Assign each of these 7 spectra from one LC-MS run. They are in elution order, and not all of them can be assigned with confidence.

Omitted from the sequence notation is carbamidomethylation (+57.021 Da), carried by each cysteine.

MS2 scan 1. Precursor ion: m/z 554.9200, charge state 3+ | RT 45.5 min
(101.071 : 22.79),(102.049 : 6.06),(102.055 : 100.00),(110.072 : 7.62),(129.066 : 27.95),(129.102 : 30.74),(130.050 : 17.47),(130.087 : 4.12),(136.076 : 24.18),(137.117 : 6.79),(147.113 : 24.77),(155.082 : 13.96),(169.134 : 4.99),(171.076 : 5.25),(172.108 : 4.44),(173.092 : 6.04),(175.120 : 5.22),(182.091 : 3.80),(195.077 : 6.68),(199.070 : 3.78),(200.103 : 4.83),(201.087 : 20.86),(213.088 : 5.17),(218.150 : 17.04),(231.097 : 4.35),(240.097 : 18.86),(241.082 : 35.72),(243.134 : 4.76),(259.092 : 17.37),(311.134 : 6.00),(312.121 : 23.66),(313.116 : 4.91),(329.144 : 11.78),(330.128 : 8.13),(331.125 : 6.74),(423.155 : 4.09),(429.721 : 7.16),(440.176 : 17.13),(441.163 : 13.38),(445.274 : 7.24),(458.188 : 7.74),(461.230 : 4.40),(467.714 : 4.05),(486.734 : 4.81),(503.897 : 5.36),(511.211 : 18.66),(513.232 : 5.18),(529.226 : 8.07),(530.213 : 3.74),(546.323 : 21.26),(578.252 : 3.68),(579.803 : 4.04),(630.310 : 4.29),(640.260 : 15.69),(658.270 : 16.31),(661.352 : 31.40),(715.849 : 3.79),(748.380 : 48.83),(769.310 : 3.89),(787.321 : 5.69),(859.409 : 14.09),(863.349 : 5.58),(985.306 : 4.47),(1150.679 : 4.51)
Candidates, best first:
  QAEEAEEQSN[Deamidated]TNLAK	very strong, 99%
Mods: deamidation on N10
Matched intensity: 73%
Cleavages seen: 12 of 14
Explained peaks:
(101.071 : 22.79) [a1],(102.049 : 6.06) [unknown],(102.055 : 100.00) [imm. E],(110.072 : 7.62) [unknown],(129.066 : 27.95) [unknown],(129.102 : 30.74) [y1-H2O],(130.050 : 17.47) [unknown],(130.087 : 4.12) [y1-NH3],(136.076 : 24.18) [unknown],(137.117 : 6.79) [unknown],(147.113 : 24.77) [y1],(155.082 : 13.96) [unknown],(169.134 : 4.99) [unknown],(171.076 : 5.25) [unknown],(172.108 : 4.44) [a2],(173.092 : 6.04) [AE-CO internal],(175.120 : 5.22) [unknown],(182.091 : 3.80) [b2-H2O],(195.077 : 6.68) [unknown],(199.070 : 3.78) [unknown],(200.103 : 4.83) [b2],(201.087 : 20.86) [AE internal],(213.088 : 5.17) [unknown],(218.150 : 17.04) [y2],(231.097 : 4.35) [EE-CO internal],(240.097 : 18.86) [unknown],(241.082 : 35.72) [EE-H2O internal],(243.134 : 4.76) [unknown],(259.092 : 17.37) [EE internal],(311.134 : 6.00) [b3-H2O],(312.121 : 23.66) [b3-NH3],(313.116 : 4.91) [QSN[Deamidated]-H2O internal],(329.144 : 11.78) [b3],(330.128 : 8.13) [AEE internal],(331.125 : 6.74) [QSN[Deamidated] internal],(423.155 : 4.09) [unknown],(429.721 : 7.16) [y8-H2O^2],(440.176 : 17.13) [b4-H2O],(441.163 : 13.38) [b4-NH3],(445.274 : 7.24) [y4],(458.188 : 7.74) [b4],(461.230 : 4.40) [unknown],(467.714 : 4.05) [unknown],(486.734 : 4.81) [unknown],(503.897 : 5.36) [unknown],(511.211 : 18.66) [b5-H2O],(513.232 : 5.18) [unknown],(529.226 : 8.07) [b5],(530.213 : 3.74) [unknown],(546.323 : 21.26) [y5],(578.252 : 3.68) [unknown],(579.803 : 4.04) [unknown],(630.310 : 4.29) [unknown],(640.260 : 15.69) [b6-H2O],(658.270 : 16.31) [b6],(661.352 : 31.40) [y6],(715.849 : 3.79) [unknown],(748.380 : 48.83) [y7],(769.310 : 3.89) [b7-H2O],(787.321 : 5.69) [b7],(859.409 : 14.09) [y8-NH3],(863.349 : 5.58) [unknown],(985.306 : 4.47) [unknown],(1150.679 : 4.51) [unknown]

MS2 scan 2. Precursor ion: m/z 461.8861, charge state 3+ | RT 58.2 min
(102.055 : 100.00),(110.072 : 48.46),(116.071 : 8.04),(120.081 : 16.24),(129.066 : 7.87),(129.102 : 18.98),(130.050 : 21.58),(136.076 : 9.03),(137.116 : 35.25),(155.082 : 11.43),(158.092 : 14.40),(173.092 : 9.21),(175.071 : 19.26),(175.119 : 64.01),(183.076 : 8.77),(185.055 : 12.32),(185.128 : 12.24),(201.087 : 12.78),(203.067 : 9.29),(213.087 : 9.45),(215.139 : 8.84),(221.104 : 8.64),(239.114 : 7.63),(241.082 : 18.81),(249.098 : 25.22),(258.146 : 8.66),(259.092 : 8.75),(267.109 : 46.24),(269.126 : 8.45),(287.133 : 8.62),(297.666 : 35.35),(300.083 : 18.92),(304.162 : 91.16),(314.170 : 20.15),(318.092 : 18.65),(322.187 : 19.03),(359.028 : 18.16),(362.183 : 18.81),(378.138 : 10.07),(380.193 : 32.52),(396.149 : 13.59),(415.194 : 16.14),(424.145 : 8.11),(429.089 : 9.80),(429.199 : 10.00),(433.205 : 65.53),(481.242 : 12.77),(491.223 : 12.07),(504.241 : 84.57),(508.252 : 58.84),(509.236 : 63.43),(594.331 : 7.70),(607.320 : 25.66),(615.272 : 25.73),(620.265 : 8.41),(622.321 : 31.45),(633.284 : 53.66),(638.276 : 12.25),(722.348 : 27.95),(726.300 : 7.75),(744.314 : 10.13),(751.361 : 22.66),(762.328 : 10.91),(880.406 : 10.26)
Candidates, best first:
  IQ[Deamidated]HELEEAEER	weak, 50%
  LQ[Deamidated]HELEEAEER	weak, 50%
Leucine and isoleucine cannot be told apart here.
Explained peaks, assuming the first:
(102.055 : 100.00) [imm. E],(110.072 : 48.46) [imm. H],(116.071 : 8.04) [unknown],(120.081 : 16.24) [unknown],(129.066 : 7.87) [unknown],(129.102 : 18.98) [unknown],(130.050 : 21.58) [unknown],(136.076 : 9.03) [unknown],(137.116 : 35.25) [unknown],(155.082 : 11.43) [unknown],(158.092 : 14.40) [y1-NH3],(173.092 : 9.21) [EA-CO internal],(175.071 : 19.26) [unknown],(175.119 : 64.01) [y1],(183.076 : 8.77) [EA-H2O internal],(185.055 : 12.32) [unknown],(185.128 : 12.24) [unknown],(201.087 : 12.78) [EA internal],(203.067 : 9.29) [unknown],(213.087 : 9.45) [unknown],(215.139 : 8.84) [a2],(221.104 : 8.64) [unknown],(239.114 : 7.63) [Q[Deamidated]H-CO internal],(241.082 : 18.81) [EE-H2O internal],(249.098 : 25.22) [unknown],(258.146 : 8.66) [unknown],(259.092 : 8.75) [EE internal],(267.109 : 46.24) [Q[Deamidated]H internal],(269.126 : 8.45) [unknown],(287.133 : 8.62) [y2-NH3],(297.666 : 35.35) [unknown],(300.083 : 18.92) [unknown],(304.162 : 91.16) [y2],(314.170 : 20.15) [unknown],(318.092 : 18.65) [unknown],(322.187 : 19.03) [unknown],(359.028 : 18.16) [unknown],(362.183 : 18.81) [b3-H2O],(378.138 : 10.07) [Q[Deamidated]HE-H2O internal],(380.193 : 32.52) [b3],(396.149 : 13.59) [Q[Deamidated]HE internal],(415.194 : 16.14) [y3-H2O],(424.145 : 8.11) [unknown],(429.089 : 9.80) [unknown],(429.199 : 10.00) [unknown],(433.205 : 65.53) [y3],(481.242 : 12.77) [a4],(491.223 : 12.07) [b4-H2O],(504.241 : 84.57) [y4],(508.252 : 58.84) [unknown],(509.236 : 63.43) [b4],(594.331 : 7.70) [unknown],(607.320 : 25.66) [unknown],(615.272 : 25.73) [y5-H2O],(620.265 : 8.41) [unknown],(622.321 : 31.45) [b5],(633.284 : 53.66) [y5],(638.276 : 12.25) [unknown],(722.348 : 27.95) [unknown],(726.300 : 7.75) [unknown],(744.314 : 10.13) [y6-H2O],(751.361 : 22.66) [b6],(762.328 : 10.91) [y6],(880.406 : 10.26) [b7]

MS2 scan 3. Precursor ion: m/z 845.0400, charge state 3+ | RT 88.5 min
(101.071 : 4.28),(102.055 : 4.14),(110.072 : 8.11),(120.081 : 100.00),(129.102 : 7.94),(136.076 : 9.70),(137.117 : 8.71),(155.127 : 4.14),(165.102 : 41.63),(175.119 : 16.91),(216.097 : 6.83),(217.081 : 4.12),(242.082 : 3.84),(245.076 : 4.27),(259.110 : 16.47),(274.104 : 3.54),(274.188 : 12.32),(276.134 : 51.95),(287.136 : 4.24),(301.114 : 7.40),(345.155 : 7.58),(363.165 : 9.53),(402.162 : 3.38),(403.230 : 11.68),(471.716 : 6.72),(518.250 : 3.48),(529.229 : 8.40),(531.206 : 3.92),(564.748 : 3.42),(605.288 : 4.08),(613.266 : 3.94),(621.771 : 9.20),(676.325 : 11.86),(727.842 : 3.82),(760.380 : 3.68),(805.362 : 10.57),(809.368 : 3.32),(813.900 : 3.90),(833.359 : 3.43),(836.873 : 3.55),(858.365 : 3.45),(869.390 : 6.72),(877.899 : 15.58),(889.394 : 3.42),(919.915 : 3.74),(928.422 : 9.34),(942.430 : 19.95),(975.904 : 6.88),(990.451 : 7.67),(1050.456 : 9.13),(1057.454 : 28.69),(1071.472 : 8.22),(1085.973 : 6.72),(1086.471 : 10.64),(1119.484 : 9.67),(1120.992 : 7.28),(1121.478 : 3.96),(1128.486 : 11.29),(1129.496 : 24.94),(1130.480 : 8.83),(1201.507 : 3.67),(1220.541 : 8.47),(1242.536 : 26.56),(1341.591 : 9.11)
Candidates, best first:
  FQSADETGQDLVNAN[Deamidated]HEASDEVR	very strong, 99%
Mods: deamidation on N15
Matched intensity: 78%
Cleavages seen: 18 of 22
Explained peaks:
(101.071 : 4.28) [imm. Q],(102.055 : 4.14) [imm. E],(110.072 : 8.11) [imm. H],(120.081 : 100.00) [imm. F],(129.102 : 7.94) [unknown],(136.076 : 9.70) [unknown],(137.117 : 8.71) [unknown],(155.127 : 4.14) [unknown],(165.102 : 41.63) [unknown],(175.119 : 16.91) [y1],(216.097 : 6.83) [QS internal],(217.081 : 4.12) [DE-CO internal],(242.082 : 3.84) [unknown],(245.076 : 4.27) [DE internal],(259.110 : 16.47) [b2-NH3],(274.104 : 3.54) [SAD internal],(274.188 : 12.32) [y2],(276.134 : 51.95) [b2],(287.136 : 4.24) [QSA internal],(301.114 : 7.40) [GQD internal],(345.155 : 7.58) [b3-H2O],(363.165 : 9.53) [b3],(402.162 : 3.38) [QSAD internal],(403.230 : 11.68) [y3],(471.716 : 6.72) [y8^2],(518.250 : 3.48) [y4],(529.229 : 8.40) [y9^2],(531.206 : 3.92) [unknown],(564.748 : 3.42) [y10^2],(605.288 : 4.08) [y5],(613.266 : 3.94) [y11-NH3^2],(621.771 : 9.20) [y11^2],(676.325 : 11.86) [y6],(727.842 : 3.82) [y13^2],(760.380 : 3.68) [unknown],(805.362 : 10.57) [y7],(809.368 : 3.32) [unknown],(813.900 : 3.90) [unknown],(833.359 : 3.43) [unknown],(836.873 : 3.55) [unknown],(858.365 : 3.45) [unknown],(869.390 : 6.72) [y16-NH3^2],(877.899 : 15.58) [y16^2],(889.394 : 3.42) [unknown],(919.915 : 3.74) [y17-NH3^2],(928.422 : 9.34) [y17^2],(942.430 : 19.95) [y8],(975.904 : 6.88) [unknown],(990.451 : 7.67) [unknown],(1050.456 : 9.13) [y19^2],(1057.454 : 28.69) [y9],(1071.472 : 8.22) [unknown],(1085.973 : 6.72) [y20^2],(1086.471 : 10.64) [y20^2+i],(1119.484 : 9.67) [unknown],(1120.992 : 7.28) [y21-NH3^2],(1121.478 : 3.96) [unknown],(1128.486 : 11.29) [y10],(1129.496 : 24.94) [y21^2],(1130.480 : 8.83) [b21^2],(1201.507 : 3.67) [unknown],(1220.541 : 8.47) [unknown],(1242.536 : 26.56) [y11],(1341.591 : 9.11) [y12]

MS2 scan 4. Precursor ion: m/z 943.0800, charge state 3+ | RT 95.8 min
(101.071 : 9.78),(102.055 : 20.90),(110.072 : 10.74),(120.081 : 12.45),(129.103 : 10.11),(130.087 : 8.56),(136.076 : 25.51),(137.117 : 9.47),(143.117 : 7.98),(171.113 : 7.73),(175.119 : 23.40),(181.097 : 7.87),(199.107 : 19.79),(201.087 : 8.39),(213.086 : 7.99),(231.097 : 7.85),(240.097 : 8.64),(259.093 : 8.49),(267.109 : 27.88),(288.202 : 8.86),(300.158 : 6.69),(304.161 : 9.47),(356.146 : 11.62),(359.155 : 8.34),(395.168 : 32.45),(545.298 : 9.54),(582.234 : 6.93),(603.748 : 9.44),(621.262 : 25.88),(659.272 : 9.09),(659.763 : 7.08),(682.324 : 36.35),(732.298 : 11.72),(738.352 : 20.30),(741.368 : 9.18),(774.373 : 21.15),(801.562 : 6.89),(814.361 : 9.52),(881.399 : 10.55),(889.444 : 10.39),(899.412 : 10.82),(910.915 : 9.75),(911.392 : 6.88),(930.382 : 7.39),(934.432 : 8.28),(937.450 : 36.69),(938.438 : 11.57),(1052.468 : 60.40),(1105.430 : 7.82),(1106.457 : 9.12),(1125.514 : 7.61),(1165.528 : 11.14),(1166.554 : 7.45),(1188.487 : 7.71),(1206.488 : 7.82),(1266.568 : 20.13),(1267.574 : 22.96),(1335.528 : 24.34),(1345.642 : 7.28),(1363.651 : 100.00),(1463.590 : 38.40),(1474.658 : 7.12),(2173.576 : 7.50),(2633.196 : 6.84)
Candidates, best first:
  EHQPEPEEETEQPTLDYNDQIER via the M+1 peak	strong, 90%
Mods: none
Matched intensity: 69%
Cleavages seen: 13 of 22
Explained peaks:
(101.071 : 9.78) [imm. Q],(102.055 : 20.90) [a1],(110.072 : 10.74) [imm. H],(120.081 : 12.45) [unknown],(129.103 : 10.11) [unknown],(130.087 : 8.56) [unknown],(136.076 : 25.51) [imm. Y],(137.117 : 9.47) [unknown],(143.117 : 7.98) [unknown],(171.113 : 7.73) [PT-CO internal],(175.119 : 23.40) [y1],(181.097 : 7.87) [PT-H2O internal],(199.107 : 19.79) [PT internal],(201.087 : 8.39) [unknown],(213.086 : 7.99) [ET-H2O internal],(231.097 : 7.85) [ET internal],(240.097 : 8.64) [unknown],(259.093 : 8.49) [EE internal],(267.109 : 27.88) [b2],(288.202 : 8.86) [unknown],(300.158 : 6.69) [unknown],(304.161 : 9.47) [y2],(356.146 : 11.62) [EPE internal],(359.155 : 8.34) [TEQ internal],(395.168 : 32.45) [b3],(545.298 : 9.54) [y4],(582.234 : 6.93) [unknown],(603.748 : 9.44) [b10^2],(621.262 : 25.88) [b5],(659.272 : 9.09) [b11-H2O^2],(659.763 : 7.08) [b11-NH3^2],(682.324 : 36.35) [y11^2],(732.298 : 11.72) [b12^2],(738.352 : 20.30) [unknown],(741.368 : 9.18) [unknown],(774.373 : 21.15) [y6],(801.562 : 6.89) [unknown],(814.361 : 9.52) [unknown],(881.399 : 10.55) [unknown],(889.444 : 10.39) [unknown],(899.412 : 10.82) [unknown],(910.915 : 9.75) [unknown],(911.392 : 6.88) [unknown],(930.382 : 7.39) [unknown],(934.432 : 8.28) [unknown],(937.450 : 36.69) [y7],(938.438 : 11.57) [unknown],(1052.468 : 60.40) [y8],(1105.430 : 7.82) [b9],(1106.457 : 9.12) [unknown],(1125.514 : 7.61) [unknown],(1165.528 : 11.14) [unknown],(1166.554 : 7.45) [unknown],(1188.487 : 7.71) [b10-H2O],(1206.488 : 7.82) [b10],(1266.568 : 20.13) [unknown],(1267.574 : 22.96) [unknown],(1335.528 : 24.34) [b11],(1345.642 : 7.28) [y11-H2O],(1363.651 : 100.00) [y11],(1463.590 : 38.40) [b12],(1474.658 : 7.12) [y12-NH3],(2173.576 : 7.50) [unknown],(2633.196 : 6.84) [unknown]

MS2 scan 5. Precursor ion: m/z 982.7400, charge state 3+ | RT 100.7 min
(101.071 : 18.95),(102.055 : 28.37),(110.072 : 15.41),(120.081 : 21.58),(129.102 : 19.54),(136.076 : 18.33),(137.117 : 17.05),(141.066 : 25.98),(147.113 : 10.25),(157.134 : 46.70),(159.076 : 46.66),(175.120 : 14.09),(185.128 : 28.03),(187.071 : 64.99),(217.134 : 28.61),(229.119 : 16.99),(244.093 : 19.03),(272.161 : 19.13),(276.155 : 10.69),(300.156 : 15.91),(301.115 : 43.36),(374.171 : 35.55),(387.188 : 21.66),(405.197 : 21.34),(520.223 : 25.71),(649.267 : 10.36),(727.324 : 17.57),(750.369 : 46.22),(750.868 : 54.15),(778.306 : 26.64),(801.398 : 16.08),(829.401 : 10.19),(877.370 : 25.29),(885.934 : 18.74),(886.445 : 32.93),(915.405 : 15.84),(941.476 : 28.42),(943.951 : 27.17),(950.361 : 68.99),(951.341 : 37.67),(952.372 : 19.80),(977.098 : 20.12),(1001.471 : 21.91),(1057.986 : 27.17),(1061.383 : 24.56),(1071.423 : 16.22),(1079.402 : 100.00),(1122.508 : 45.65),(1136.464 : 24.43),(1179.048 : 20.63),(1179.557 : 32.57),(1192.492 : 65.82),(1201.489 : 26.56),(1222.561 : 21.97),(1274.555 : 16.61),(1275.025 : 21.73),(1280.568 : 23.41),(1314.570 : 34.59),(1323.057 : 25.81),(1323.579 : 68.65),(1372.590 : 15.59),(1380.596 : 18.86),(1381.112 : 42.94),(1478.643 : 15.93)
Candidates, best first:
  GENPFEIQDHSQDQ[Deamidated]QIEGDEEDEEK	very weak, 25%
  GENPFEIQDHSQ[Deamidated]DQQIEGDEEDEEK	very weak, 20%
  GENPFEIQ[Deamidated]DHSQDQQIEGDEEDEEK	very weak, 20%
  GENPFEIQDHSQDQQIEGDEEDEEK via the M+1 peak	very weak, 15%
Explained peaks, assuming the first:
(101.071 : 18.95) [imm. Q],(102.055 : 28.37) [imm. E],(110.072 : 15.41) [imm. H],(120.081 : 21.58) [imm. F],(129.102 : 19.54) [y1-H2O],(136.076 : 18.33) [unknown],(137.117 : 17.05) [unknown],(141.066 : 25.98) [unknown],(147.113 : 10.25) [y1],(157.134 : 46.70) [unknown],(159.076 : 46.66) [a2],(175.120 : 14.09) [unknown],(185.128 : 28.03) [unknown],(187.071 : 64.99) [b2],(217.134 : 28.61) [unknown],(229.119 : 16.99) [unknown],(244.093 : 19.03) [unknown],(272.161 : 19.13) [unknown],(276.155 : 10.69) [y2],(300.156 : 15.91) [IEG internal],(301.115 : 43.36) [b3],(374.171 : 35.55) [PFE internal],(387.188 : 21.66) [y3-H2O],(405.197 : 21.34) [y3],(520.223 : 25.71) [y4],(649.267 : 10.36) [y5],(727.324 : 17.57) [unknown],(750.369 : 46.22) [unknown],(750.868 : 54.15) [unknown],(778.306 : 26.64) [y6],(801.398 : 16.08) [unknown],(829.401 : 10.19) [unknown],(877.370 : 25.29) [unknown],(885.934 : 18.74) [unknown],(886.445 : 32.93) [unknown],(915.405 : 15.84) [unknown],(941.476 : 28.42) [unknown],(943.951 : 27.17) [unknown],(950.361 : 68.99) [y8],(951.341 : 37.67) [unknown],(952.372 : 19.80) [unknown],(977.098 : 20.12) [unknown],(1001.471 : 21.91) [unknown],(1057.986 : 27.17) [unknown],(1061.383 : 24.56) [y9-H2O],(1071.423 : 16.22) [y18-H2O^2],(1079.402 : 100.00) [y9],(1122.508 : 45.65) [unknown],(1136.464 : 24.43) [unknown],(1179.048 : 20.63) [unknown],(1179.557 : 32.57) [unknown],(1192.492 : 65.82) [y10],(1201.489 : 26.56) [y20^2],(1222.561 : 21.97) [unknown],(1274.555 : 16.61) [unknown],(1275.025 : 21.73) [y21^2],(1280.568 : 23.41) [unknown],(1314.570 : 34.59) [unknown],(1323.057 : 25.81) [unknown],(1323.579 : 68.65) [unknown],(1372.590 : 15.59) [unknown],(1380.596 : 18.86) [unknown],(1381.112 : 42.94) [unknown],(1478.643 : 15.93) [unknown]

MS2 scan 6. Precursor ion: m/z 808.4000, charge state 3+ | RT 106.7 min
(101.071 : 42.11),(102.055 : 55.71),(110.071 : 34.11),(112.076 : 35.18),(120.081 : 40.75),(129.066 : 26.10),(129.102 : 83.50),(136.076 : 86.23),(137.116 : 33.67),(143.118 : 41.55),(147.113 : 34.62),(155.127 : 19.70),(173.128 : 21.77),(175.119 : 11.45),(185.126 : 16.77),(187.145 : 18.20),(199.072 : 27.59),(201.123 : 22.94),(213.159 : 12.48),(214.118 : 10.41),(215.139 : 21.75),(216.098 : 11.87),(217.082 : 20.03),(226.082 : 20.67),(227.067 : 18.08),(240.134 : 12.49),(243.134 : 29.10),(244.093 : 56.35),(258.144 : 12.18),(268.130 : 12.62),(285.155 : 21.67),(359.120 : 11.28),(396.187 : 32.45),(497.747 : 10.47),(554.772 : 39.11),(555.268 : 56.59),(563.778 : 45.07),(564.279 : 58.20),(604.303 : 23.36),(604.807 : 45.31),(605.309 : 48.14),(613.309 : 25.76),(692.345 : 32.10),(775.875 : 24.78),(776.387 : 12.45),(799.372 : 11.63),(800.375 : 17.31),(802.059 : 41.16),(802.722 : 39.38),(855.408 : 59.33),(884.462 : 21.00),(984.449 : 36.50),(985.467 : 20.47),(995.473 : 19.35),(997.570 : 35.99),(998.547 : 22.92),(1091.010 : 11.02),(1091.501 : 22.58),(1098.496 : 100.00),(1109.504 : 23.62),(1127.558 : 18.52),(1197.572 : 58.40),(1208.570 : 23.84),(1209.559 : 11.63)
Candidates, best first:
  [Carbamyl]-QKQVKDNENVVNEYSSELEK	strong, 85%
Mods: carbamylation on the N-terminus
Matched intensity: 48%
Cleavages seen: 9 of 19
Explained peaks:
(101.071 : 42.11) [imm. Q],(102.055 : 55.71) [imm. E],(110.071 : 34.11) [unknown],(112.076 : 35.18) [unknown],(120.081 : 40.75) [unknown],(129.066 : 26.10) [unknown],(129.102 : 83.50) [y1-H2O],(136.076 : 86.23) [imm. Y],(137.116 : 33.67) [unknown],(143.118 : 41.55) [unknown],(147.113 : 34.62) [y1],(155.127 : 19.70) [unknown],(173.128 : 21.77) [unknown],(175.119 : 11.45) [unknown],(185.126 : 16.77) [unknown],(187.145 : 18.20) [unknown],(199.072 : 27.59) [unknown],(201.123 : 22.94) [unknown],(213.159 : 12.48) [unknown],(214.118 : 10.41) [unknown],(215.139 : 21.75) [unknown],(216.098 : 11.87) [unknown],(217.082 : 20.03) [unknown],(226.082 : 20.67) [unknown],(227.067 : 18.08) [unknown],(240.134 : 12.49) [unknown],(243.134 : 29.10) [unknown],(244.093 : 56.35) [unknown],(258.144 : 12.18) [y2-H2O],(268.130 : 12.62) [unknown],(285.155 : 21.67) [unknown],(359.120 : 11.28) [DNE internal],(396.187 : 32.45) [unknown],(497.747 : 10.47) [unknown],(554.772 : 39.11) [unknown],(555.268 : 56.59) [b9-H2O^2],(563.778 : 45.07) [unknown],(564.279 : 58.20) [b9^2],(604.303 : 23.36) [unknown],(604.807 : 45.31) [b10-H2O^2],(605.309 : 48.14) [y5],(613.309 : 25.76) [unknown],(692.345 : 32.10) [y6],(775.875 : 24.78) [b13-H2O^2],(776.387 : 12.45) [b13-NH3^2],(799.372 : 11.63) [unknown],(800.375 : 17.31) [unknown],(802.059 : 41.16) [unknown],(802.722 : 39.38) [precursor-NH3^3],(855.408 : 59.33) [y7],(884.462 : 21.00) [b7],(984.449 : 36.50) [y8],(985.467 : 20.47) [unknown],(995.473 : 19.35) [b8-H2O],(997.570 : 35.99) [unknown],(998.547 : 22.92) [unknown],(1091.010 : 11.02) [unknown],(1091.501 : 22.58) [unknown],(1098.496 : 100.00) [y9],(1109.504 : 23.62) [unknown],(1127.558 : 18.52) [b9],(1197.572 : 58.40) [y10],(1208.570 : 23.84) [unknown],(1209.559 : 11.63) [unknown]

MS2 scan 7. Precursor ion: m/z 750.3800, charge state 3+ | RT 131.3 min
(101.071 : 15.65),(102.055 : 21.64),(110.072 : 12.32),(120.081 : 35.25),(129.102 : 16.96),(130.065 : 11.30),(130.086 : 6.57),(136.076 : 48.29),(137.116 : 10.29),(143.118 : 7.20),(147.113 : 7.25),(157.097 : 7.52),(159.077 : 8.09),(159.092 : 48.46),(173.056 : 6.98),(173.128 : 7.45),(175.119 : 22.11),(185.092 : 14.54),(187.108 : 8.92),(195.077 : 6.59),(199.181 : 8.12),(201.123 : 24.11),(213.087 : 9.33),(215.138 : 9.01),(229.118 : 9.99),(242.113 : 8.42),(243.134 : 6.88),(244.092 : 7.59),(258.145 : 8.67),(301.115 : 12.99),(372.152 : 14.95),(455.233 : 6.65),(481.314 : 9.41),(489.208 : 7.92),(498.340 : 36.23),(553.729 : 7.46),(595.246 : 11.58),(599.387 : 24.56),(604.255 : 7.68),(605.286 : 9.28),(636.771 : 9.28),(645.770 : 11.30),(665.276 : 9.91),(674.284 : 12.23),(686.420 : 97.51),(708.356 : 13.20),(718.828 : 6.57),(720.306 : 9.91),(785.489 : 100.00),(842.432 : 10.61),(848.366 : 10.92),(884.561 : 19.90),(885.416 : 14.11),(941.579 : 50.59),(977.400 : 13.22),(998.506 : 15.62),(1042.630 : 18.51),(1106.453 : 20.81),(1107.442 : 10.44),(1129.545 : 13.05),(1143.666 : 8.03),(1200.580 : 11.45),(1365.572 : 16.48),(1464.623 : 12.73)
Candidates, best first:
  WFRN[Deamidated]DQEETTGVVSTPLIR	very strong, 98%
Mods: deamidation on N4
Matched intensity: 66%
Cleavages seen: 13 of 18
Explained peaks:
(101.071 : 15.65) [imm. Q],(102.055 : 21.64) [imm. E],(110.072 : 12.32) [unknown],(120.081 : 35.25) [imm. F],(129.102 : 16.96) [GV-CO internal],(130.065 : 11.30) [unknown],(130.086 : 6.57) [unknown],(136.076 : 48.29) [unknown],(137.116 : 10.29) [unknown],(143.118 : 7.20) [unknown],(147.113 : 7.25) [unknown],(157.097 : 7.52) [GV internal],(159.077 : 8.09) [TG internal],(159.092 : 48.46) [imm. W],(173.056 : 6.98) [unknown],(173.128 : 7.45) [unknown],(175.119 : 22.11) [y1],(185.092 : 14.54) [unknown],(187.108 : 8.92) [VS internal],(195.077 : 6.59) [unknown],(199.181 : 8.12) [unknown],(201.123 : 24.11) [unknown],(213.087 : 9.33) [unknown],(215.138 : 9.01) [unknown],(229.118 : 9.99) [unknown],(242.113 : 8.42) [unknown],(243.134 : 6.88) [unknown],(244.092 : 7.59) [DQ internal],(258.145 : 8.67) [TGV internal],(301.115 : 12.99) [unknown],(372.152 : 14.95) [unknown],(455.233 : 6.65) [unknown],(481.314 : 9.41) [y4-NH3],(489.208 : 7.92) [b7^2],(498.340 : 36.23) [y4],(553.729 : 7.46) [b8^2],(595.246 : 11.58) [b9-H2O^2],(599.387 : 24.56) [y5],(604.255 : 7.68) [b9^2],(605.286 : 9.28) [b4],(636.771 : 9.28) [unknown],(645.770 : 11.30) [b10-H2O^2],(665.276 : 9.91) [unknown],(674.284 : 12.23) [b11-H2O^2],(686.420 : 97.51) [y6],(708.356 : 13.20) [unknown],(718.828 : 6.57) [unknown],(720.306 : 9.91) [b5],(785.489 : 100.00) [y7],(842.432 : 10.61) [unknown],(848.366 : 10.92) [b6],(884.561 : 19.90) [y8],(885.416 : 14.11) [unknown],(941.579 : 50.59) [y9],(977.400 : 13.22) [b7],(998.506 : 15.62) [unknown],(1042.630 : 18.51) [y10],(1106.453 : 20.81) [b8],(1107.442 : 10.44) [unknown],(1129.545 : 13.05) [unknown],(1143.666 : 8.03) [y11],(1200.580 : 11.45) [unknown],(1365.572 : 16.48) [b11],(1464.623 : 12.73) [b12]

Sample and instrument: Sample species: Homo sapiens. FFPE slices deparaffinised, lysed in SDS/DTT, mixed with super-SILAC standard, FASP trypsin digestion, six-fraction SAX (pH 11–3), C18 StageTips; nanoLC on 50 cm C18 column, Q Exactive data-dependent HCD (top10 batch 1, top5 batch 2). Digested with trypsin. Which fragmentation method? HCD.